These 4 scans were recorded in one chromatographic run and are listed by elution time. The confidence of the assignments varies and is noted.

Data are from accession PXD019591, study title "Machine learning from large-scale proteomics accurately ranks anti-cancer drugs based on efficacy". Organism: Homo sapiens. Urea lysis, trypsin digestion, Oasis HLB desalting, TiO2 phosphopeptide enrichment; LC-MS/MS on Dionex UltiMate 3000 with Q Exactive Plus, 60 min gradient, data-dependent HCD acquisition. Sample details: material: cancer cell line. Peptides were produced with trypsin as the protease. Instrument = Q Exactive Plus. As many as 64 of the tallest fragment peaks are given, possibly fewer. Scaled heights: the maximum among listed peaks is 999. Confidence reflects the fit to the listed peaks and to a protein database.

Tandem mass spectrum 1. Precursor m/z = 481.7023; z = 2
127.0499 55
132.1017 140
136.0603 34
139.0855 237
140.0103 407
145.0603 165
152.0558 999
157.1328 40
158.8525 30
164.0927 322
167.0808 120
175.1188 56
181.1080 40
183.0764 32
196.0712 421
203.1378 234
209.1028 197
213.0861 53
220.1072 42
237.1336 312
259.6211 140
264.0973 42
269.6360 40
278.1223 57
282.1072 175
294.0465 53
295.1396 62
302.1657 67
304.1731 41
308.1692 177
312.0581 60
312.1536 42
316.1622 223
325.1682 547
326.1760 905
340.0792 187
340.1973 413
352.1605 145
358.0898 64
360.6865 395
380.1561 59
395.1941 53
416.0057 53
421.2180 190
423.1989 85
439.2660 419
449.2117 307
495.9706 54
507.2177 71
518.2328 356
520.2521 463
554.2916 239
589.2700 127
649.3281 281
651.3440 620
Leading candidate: GSS[Phospho]PDVHAL
P(correct): 98%
Elemental formula: C37H60N11O17P
Peaks accounted for:
132.1017	y1
203.1378	y2
340.1973	y3
439.2660	y4
554.2916	y5
651.3440	y6
326.1760	y6++
145.0603	b2
312.0581	b3
360.6865	y7-H3PO4++
127.0499	b2-H2O
294.0465	b3-H2O
308.1692	int VHA
312.1536	int PDV
352.1605	int DVH
423.1989	int DVHA
449.2117	int PDVH
520.2521	int PDVHA

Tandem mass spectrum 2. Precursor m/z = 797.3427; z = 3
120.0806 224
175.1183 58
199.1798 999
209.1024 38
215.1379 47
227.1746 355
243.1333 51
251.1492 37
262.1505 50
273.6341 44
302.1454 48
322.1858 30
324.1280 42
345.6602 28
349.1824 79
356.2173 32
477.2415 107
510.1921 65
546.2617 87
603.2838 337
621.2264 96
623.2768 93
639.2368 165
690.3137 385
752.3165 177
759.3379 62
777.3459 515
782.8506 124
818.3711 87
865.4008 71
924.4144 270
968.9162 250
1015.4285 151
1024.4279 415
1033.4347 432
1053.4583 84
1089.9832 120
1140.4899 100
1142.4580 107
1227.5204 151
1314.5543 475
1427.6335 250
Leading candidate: LLEGEDAHLS[Phospho]SSQ[Deamidated]FSSGSQSSR
P(correct): 80%
Peaks accounted for:
175.1183	y1
262.1505	y2
349.1824	y3
477.2415	y4
623.2768	y12++
227.1746	b2
356.2173	b3
865.4008	b8
546.2617	y5-H2O
273.6341	y5-H2O++
603.2838	y6-H2O
302.1454	y6-H2O++
690.3137	y7-H2O
345.6602	y7-H2O++
777.3459	y8-H2O
924.4144	y9-H2O
1053.4583	y10-H2O
1140.4899	y11-H2O
1227.5204	y12-H2O
1314.5543	y13-H3PO4
1427.6335	y14-H3PO4
782.8506	y15-H3PO4++
818.3711	y16-H3PO4++
968.9162	y19-H3PO4++
1033.4347	y20-H3PO4++
1089.9832	y21-H3PO4++
199.1798	a2
209.1024	int AH
215.1379	int LE-CO
243.1333	int LE
251.1492	int HL
322.1858	int AHL
324.1280	int DAH
120.0806	immonium F

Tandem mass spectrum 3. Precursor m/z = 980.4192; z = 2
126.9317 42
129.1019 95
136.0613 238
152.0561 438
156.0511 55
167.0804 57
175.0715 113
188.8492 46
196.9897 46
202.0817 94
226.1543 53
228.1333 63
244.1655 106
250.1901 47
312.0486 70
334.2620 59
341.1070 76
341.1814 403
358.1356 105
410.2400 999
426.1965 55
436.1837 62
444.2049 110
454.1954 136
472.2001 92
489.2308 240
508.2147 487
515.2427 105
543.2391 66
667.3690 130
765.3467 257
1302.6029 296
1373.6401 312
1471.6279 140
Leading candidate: SSSNLAGNDDSFGSLPS[Phospho]PK
P(correct): 90%
Elemental formula: C78H123N22O35P
Peaks accounted for:
244.1655	y2
508.2147	y4
765.3467	y7
1471.6279	y14
175.0715	b2
489.2308	b5
129.1019	y1-H2O
226.1543	y2-H2O
410.2400	y4-H3PO4
667.3690	y7-H3PO4
1302.6029	y13-H3PO4
1373.6401	y14-H3PO4
358.1356	b4-H2O
472.2001	b5-NH3
543.2391	b6-NH3
202.0817	int SN
228.1333	int NL

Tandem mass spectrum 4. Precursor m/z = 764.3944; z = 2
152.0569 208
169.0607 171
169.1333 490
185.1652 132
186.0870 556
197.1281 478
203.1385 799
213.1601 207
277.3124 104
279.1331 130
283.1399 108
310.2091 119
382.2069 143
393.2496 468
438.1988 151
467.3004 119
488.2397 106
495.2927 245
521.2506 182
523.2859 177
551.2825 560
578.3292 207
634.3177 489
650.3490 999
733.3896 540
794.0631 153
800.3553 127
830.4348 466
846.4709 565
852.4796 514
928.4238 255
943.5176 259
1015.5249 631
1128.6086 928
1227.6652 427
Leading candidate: GQPVLT[Phospho]PPDQLVIA
P(correct): 99%
Elemental formula: C66H111N16O23P
Peaks accounted for:
203.1385	y2
852.4796	y8
186.0870	b2
283.1399	b3
382.2069	b4
495.2927	b5
169.0607	b2-NH3
578.3292	b6-H3PO4
1015.5249	b10-H3PO4
1128.6086	b11-H3PO4
1227.6652	b12-H3PO4
467.3004	a5
310.2091	int PVL
438.1988	int PPDQ
551.2825	int PPDQL
650.3490	int PPDQLV